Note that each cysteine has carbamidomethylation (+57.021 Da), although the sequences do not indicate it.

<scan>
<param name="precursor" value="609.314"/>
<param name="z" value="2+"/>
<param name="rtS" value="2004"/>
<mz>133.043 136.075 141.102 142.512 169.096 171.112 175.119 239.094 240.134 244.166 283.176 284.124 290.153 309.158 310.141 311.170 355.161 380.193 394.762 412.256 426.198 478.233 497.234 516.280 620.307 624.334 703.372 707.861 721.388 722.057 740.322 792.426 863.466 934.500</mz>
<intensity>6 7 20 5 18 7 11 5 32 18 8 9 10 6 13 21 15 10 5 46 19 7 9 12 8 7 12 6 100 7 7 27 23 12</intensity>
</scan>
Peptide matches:
1) DAPAAAPPDPAPK (99%)
Theoretical neutral mass: 1216.6088 Da
Explained intensity: 80%
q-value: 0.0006
Observed mass: 1216.613 Da
Fragment matches: 141.102 -> int(AP-CO), 169.096 -> int(AP), 240.134 -> int(APA), 244.166 -> y2+, 284.124 -> b3+, 310.141 -> int(PPD), 311.170 -> int(APAA), 355.161 -> b4+, 412.256 -> y4+, 426.198 -> b5+, 478.233 -> int(PPDPA), 497.234 -> b6+, 516.280 -> y11++, 624.334 -> y6+, 703.372 -> y7-H2O+, 721.388 -> y7+, 792.426 -> y8+, 863.466 -> y9+, 934.500 -> y10+

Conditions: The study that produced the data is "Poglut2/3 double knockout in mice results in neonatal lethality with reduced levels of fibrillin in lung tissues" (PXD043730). The sample was prepared from Mus musculus. Digestion of the proteins employed trypsin. Recorded with HCD fragmentation (instrument: Q Exactive).